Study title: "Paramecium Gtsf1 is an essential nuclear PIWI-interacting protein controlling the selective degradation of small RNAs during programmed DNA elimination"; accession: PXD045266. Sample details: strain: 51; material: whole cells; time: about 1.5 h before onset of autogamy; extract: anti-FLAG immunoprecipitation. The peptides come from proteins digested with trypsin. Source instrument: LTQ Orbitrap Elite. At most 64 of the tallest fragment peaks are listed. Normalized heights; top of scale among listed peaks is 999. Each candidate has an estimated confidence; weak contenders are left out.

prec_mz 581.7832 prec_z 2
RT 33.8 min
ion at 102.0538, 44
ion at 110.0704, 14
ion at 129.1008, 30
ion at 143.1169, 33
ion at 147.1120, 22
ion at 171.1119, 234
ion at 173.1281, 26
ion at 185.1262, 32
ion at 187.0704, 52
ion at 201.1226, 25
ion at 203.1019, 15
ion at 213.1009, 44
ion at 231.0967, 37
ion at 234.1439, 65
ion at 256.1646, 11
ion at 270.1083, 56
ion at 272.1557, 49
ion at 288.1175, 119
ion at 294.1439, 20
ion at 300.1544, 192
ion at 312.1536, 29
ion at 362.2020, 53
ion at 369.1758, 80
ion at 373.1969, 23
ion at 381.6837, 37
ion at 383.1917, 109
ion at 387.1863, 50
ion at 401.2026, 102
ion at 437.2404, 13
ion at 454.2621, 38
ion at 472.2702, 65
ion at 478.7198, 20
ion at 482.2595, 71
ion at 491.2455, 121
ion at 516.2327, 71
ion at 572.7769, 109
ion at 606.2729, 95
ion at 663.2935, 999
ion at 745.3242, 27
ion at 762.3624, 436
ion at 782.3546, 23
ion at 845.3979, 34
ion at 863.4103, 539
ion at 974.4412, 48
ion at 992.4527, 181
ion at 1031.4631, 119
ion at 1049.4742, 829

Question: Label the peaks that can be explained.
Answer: 147.1120 [y1]; 234.1439 [y2]; 362.2020 [y3]; 491.2455 [y4]; 606.2729 [y5]; 663.2935 [y6]; 762.3624 [y7]; 381.6837 [y7++]; 863.4103 [y8]; 992.4527 [y9]; 1049.4742 [y10]; 171.1119 [b2]; 300.1544 [b3]; 401.2026 [b4]; 129.1008 [y1-H2O]; 845.3979 [y8-H2O]; 974.4412 [y9-H2O]; 1031.4631 [y10-H2O]; 516.2327 [y10-H2O++]; 383.1917 [b4-H2O]; 482.2595 [b5-H2O]; 143.1169 [a2]; 572.7769 [p-H2O++]; 173.1281 [internal-TV-CO]; 187.0704 [internal-GE]; 201.1226 [internal-TV]; 203.1019 [internal-ET-CO]; 231.0967 [internal-ET]; 270.1083 [internal-GET-H2O]; 288.1175 [internal-GET]; 387.1863 [internal-GETV]; 102.0538 [imm E]

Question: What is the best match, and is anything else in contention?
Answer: IGETVGDEQSK 0.99

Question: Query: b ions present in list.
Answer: b2, b3 and b4.

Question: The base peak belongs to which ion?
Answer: m/z: 663.2935 | Ion: y6 | Description: the last 6 residues (GDEQSK), charge 1+

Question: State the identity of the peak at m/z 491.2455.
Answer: Assignment for m/z 491.2455: y4, i.e. the last 4 residues (EQSK), charge 1+.

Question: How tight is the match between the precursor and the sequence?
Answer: The m/z calculates to 581.7829, so the error is +0.4 ppm.